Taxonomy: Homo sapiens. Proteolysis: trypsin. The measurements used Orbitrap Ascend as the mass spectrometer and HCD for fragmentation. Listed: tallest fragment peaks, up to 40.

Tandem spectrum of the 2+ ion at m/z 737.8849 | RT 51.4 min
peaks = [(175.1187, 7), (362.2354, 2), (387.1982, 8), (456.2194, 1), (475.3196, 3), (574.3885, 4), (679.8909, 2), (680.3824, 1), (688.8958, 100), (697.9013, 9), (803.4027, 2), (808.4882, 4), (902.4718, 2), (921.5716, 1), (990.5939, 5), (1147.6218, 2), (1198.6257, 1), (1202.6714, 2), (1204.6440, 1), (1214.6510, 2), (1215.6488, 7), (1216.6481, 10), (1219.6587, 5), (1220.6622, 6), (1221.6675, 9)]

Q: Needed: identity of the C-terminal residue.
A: R, that is, arginine.

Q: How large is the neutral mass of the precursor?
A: By the relation M = (m/z − 1.00728) × 2, M is 1473.755 Da.

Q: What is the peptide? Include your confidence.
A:
1. [+304.2071]-GIVYAIS[+79.9663]PDR: 99%

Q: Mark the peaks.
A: y1 = 175.1187; b1 = 362.2354; y3 = 387.1982; y4-H3PO4 = 456.2194; b2 = 475.3196; b3 = 574.3885; p-H3PO4^2+ = 688.8958; y7-H3PO4 = 803.4027; b5 = 808.4882; y8-H3PO4 = 902.4718; b6 = 921.5716; b7-H3PO4 = 990.5939; b9-H3PO4 = 1202.6714

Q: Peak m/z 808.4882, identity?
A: You are looking at b5 at m/z 808.4882, which corresponds to the first 5 residues (GIVYA), charge 1+.

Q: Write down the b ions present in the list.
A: b1, b2, b3, b5 and b6.

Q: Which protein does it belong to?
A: Serine/threonine-protein kinase DCLK1 (DCLK1, O15075), residues 71 to 80.